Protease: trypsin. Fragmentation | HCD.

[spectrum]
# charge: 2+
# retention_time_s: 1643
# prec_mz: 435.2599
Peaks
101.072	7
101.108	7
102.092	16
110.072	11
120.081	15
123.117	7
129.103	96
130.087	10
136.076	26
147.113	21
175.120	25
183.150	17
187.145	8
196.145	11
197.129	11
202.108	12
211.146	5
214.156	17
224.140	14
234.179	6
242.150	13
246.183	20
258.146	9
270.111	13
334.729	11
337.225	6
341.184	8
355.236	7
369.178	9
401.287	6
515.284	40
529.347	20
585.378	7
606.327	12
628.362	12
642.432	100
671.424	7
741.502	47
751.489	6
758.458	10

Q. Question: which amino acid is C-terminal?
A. Lysine, K.

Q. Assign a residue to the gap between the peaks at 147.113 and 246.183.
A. Taking the difference yields 99.070, in agreement with valine (V), residue mass 99.068.

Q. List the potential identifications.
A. QLLPGDVK
Match confidence: 99%
Runners-up: nothing close

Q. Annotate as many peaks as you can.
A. 129.103 is y1-H2O, 515.284 is y5, 147.113 is y1, 246.183 is y2, 214.156 is a2, 224.140 is b2-H2O, 270.111 is internal-PGD, 242.150 is b2, 606.327 is b6-H2O, 130.087 is y1-NH3, 258.146 is y5(2+), 369.178 is internal-PGDV, 101.108 is imm K, 355.236 is b3, 101.072 is a1, 337.225 is b3-H2O

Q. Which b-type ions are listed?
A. b2 and b3.